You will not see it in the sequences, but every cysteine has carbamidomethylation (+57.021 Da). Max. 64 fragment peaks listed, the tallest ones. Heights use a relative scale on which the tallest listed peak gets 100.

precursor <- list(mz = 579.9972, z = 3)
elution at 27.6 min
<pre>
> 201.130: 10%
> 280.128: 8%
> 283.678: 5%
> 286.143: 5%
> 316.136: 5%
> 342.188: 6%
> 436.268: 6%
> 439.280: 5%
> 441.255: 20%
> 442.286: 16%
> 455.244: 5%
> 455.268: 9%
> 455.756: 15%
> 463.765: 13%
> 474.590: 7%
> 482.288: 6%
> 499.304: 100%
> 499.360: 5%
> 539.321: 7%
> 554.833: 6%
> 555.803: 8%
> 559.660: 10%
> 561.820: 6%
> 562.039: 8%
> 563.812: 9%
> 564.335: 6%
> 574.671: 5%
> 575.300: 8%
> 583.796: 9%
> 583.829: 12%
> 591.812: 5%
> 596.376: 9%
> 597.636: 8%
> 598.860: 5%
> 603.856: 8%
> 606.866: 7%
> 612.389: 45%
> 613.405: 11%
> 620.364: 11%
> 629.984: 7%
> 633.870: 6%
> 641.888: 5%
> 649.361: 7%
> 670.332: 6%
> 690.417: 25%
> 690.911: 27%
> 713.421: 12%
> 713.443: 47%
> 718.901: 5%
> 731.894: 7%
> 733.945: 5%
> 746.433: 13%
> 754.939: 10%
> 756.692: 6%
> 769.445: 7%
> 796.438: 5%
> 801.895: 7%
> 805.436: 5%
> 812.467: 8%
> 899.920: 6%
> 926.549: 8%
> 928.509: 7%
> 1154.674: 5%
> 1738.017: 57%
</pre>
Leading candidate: TKEPKVENVTLGPAVR, 99%
Modifications: none
Molecular formula: C76H132N22O24
Precursor mass error: -5.0 ppm
Share of listed intensity explained: 48%
Order not fixed by the main ion series: T1-K2, V6-E7, P13-R16
Interpreted peaks: [(499.304, "y(5)"), (1738.017, "precursor"), (612.389, "y(6)"), (690.417, "y(13)++"), (442.286, "y(4)"), (463.765, "b(8)++"), (746.433, "y(14)-NH3++"), (713.421, "y(7)"), (620.364, "b(11)++"), (754.939, "y(14)++"), (563.812, "b(10)++"), (455.268, "y(9)-NH3++"), (812.467, "b(7)"), (926.549, "y(9)"), (482.288, "y(5)-NH3"), (455.244, "b(8)-NH3++"), (641.888, "y(12)++"), (1154.674, "y(11)")]

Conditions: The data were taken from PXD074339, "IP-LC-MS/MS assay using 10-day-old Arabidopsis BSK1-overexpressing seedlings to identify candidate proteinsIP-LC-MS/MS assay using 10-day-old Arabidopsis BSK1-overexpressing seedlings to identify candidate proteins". The analysed material came from Arabidopsis thaliana. The sample: material: seedlings; time: 10 days; extract: anti-GFP immunoprecipitation. enzyme=trypsin. Fragmentation: CID; instrument: timsTOF Pro.